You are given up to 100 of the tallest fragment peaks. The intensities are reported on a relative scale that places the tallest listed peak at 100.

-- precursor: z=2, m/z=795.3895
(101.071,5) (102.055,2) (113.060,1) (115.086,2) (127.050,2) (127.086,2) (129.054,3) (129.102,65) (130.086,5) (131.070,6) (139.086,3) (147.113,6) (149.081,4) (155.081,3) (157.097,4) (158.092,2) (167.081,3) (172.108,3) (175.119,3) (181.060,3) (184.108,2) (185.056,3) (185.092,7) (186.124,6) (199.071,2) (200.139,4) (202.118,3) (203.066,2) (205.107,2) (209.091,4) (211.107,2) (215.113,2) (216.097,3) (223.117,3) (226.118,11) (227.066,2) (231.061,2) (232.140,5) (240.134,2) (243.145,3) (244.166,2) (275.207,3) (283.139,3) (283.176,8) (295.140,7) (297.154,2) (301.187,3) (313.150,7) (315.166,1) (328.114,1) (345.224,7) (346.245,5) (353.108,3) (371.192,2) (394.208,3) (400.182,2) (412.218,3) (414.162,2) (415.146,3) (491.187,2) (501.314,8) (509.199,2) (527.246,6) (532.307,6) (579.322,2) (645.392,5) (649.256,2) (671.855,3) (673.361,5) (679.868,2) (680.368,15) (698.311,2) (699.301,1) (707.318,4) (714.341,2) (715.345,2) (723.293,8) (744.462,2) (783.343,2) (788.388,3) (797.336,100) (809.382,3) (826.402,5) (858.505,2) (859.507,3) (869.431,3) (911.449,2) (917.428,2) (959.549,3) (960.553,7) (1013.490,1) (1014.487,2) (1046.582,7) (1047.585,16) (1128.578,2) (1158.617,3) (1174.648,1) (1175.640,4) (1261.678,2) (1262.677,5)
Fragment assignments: 147.113 -> y1 | 275.207 -> y2 | 346.245 -> y3 | 532.307 -> y5 | 645.392 -> y6 | 744.462 -> y7 | 858.505 -> y8 | 959.549 -> y9 | 1046.582 -> y10 | 1174.648 -> y11 | 1261.678 -> y12 | 679.868 -> y13^2+ | 231.061 -> b2 | 328.114 -> b3 | 415.146 -> b4 | 129.102 -> y1-H2O | 130.086 -> y1-NH3 | 203.066 -> a2 | 101.071 -> Q immonium | 102.055 -> E immonium | 680.368 -> y13^2+ isotope | 859.507 -> y8 isotope | 960.553 -> y9 isotope | 1047.585 -> y10 isotope | 1262.677 -> y12 isotope
Sequence: DDPSQSTNVLGEAKK isolated at M+1 (leaning, 65%) or DDPSQ[Deamidated]STNVLGEAKK (doubtful, 25%)
The 1 Da shift has two readings: isotope or deamidation.
Species: Staphylococcus aureus
Precursor neutral mass: 1588.764 Da (M+1 peak)

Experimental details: The sample originates from Mus musculus. The sample: strain: Fh1-/- clone 1 cell line; material: cells; genotype: Fh1 knockout; treatment: normal IgG pull-down; time: 48 hours culture; extract: RIME immunoprecipitation, on-bead tryptic digest. The proteins were cleaved with trypsin. Instrument and fragmentation method: Q Exactive HF, HCD.